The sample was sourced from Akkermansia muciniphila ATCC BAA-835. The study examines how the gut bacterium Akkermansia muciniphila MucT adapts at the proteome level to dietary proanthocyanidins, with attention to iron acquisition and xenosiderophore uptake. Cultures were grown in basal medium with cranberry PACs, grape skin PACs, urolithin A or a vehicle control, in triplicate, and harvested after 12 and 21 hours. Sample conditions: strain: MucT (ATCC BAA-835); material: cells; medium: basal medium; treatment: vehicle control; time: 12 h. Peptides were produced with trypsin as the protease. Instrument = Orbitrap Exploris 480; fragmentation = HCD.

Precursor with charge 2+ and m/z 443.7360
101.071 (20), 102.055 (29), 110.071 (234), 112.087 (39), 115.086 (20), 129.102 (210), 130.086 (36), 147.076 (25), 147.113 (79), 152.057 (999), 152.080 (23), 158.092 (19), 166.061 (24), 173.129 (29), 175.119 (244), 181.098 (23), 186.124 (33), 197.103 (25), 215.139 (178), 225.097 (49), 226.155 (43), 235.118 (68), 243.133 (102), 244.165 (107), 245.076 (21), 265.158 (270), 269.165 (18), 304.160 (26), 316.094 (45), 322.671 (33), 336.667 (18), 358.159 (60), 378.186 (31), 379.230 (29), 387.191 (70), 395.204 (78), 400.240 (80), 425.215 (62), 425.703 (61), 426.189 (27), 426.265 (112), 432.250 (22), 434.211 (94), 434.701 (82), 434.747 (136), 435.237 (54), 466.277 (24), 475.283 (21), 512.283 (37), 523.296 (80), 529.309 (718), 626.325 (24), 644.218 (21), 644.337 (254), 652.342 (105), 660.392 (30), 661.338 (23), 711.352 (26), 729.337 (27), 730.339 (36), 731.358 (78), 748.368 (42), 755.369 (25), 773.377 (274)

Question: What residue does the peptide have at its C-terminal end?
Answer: Residue: arginine (R).

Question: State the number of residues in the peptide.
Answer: It contains 7 residues.

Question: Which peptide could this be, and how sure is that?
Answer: IEDPKER
Confidence: secure, 99%

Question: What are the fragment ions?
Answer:
102.06,imm. E
112.09,imm. R-NH3
158.09,y1-NH3
175.12,y1
215.14,a2
226.16,int(PK)
243.13,b2
245.08,int(ED)
265.16,y4 2+
304.16,y2
322.67,y5 2+
358.16,b3
378.19,y6-H2O 2+
387.19,y6 2+
432.25,y3
512.28,y4-NH3
529.31,y4
626.33,y5-H2O
644.34,y5
755.37,y6-H2O
773.38,y6

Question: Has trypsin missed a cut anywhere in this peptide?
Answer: 1, C-terminal to K5.

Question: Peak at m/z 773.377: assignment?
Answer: What appears at m/z 773.377 is y6, namely the last 6 residues (EDPKER), charge 1+.

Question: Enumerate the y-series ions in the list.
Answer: y1, y2, y3, y4, y5 and y6.

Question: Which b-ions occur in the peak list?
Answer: b2 and b3.